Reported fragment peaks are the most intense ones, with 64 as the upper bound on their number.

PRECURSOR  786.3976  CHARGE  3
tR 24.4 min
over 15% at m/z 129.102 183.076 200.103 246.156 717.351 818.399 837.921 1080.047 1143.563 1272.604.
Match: AQLEEIATTKEPDLTGADLDAR
ID confidence: high, 90%
PTMs: none | Backbone bonds with an ion: 6 of 21 | Order not fixed by the main ion series: A1-Q2, L3-K10, P12-L14, G16-D20, A21-R22
Fragment assignments: b2-NH3 183.076; b2 200.103; y2 246.156; y7 717.351; y8 818.399; y11 1143.563; y12 1272.604

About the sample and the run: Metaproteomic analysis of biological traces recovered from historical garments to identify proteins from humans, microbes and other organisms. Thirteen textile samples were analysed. Sample conditions: material: biological traces on historical clothing; extract: SDS-PAGE single band, trypsin digest. The proteins underwent trypsin digestion. Acquisition was done on Orbitrap Astral.